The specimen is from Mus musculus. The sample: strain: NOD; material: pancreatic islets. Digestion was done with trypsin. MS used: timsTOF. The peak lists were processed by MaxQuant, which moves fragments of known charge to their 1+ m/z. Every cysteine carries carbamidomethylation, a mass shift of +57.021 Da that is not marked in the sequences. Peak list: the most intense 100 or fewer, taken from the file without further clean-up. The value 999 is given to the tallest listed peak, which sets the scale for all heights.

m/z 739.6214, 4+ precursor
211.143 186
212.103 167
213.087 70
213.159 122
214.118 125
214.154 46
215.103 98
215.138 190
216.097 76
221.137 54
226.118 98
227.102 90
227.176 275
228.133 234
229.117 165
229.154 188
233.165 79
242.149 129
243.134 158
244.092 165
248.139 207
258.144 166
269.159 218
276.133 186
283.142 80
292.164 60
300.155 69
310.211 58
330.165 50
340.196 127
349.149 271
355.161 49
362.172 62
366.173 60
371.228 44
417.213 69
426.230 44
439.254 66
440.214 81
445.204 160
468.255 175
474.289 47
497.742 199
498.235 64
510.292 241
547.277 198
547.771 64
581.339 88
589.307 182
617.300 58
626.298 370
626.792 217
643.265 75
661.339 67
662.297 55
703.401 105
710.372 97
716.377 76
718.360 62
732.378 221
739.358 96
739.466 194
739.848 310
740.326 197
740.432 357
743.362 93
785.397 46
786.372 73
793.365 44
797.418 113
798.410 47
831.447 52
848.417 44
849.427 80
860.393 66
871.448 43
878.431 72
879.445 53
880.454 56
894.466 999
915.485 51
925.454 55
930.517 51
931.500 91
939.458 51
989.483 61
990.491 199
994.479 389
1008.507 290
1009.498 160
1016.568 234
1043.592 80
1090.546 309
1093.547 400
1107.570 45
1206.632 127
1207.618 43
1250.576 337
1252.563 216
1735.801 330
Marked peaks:
- y2 +HL, 269.159
- y3 +A, 340.196
- y4 +Q, 468.255
- y5 +I, 581.339
- y6 +E, 710.372
- y7 +S, 797.418
- y8 +P, 894.466
- y9 +N, 1008.507
- y10 +V, 1107.570
- b6, 732.378
- b7 +F, 879.445
- b8 +D, 994.479
- b8²⁺, 497.742
- b9 +V, 1093.547
- b9²⁺, 547.277
- b10 +L, 1206.632
- b11²⁺ +D, 661.339
- b15, 1735.801
- y4-NH3²⁺, 226.118
- y9-H2O, 990.491
- y10-NH3, 1090.546
- internal SEI, 330.165
- internal VFD, 362.172
- b7 M+1, 880.454
Candidate sequences:
1) KGHFYVFDVLDQDGNIVNPSEIQAHL, 99%
Modifications: none | Elemental formula: C134H199N35O41 | Bond coverage: 16 of 25 | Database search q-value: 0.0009 | Species: Mus musculus | Precursor neutral mass: 2954.456 Da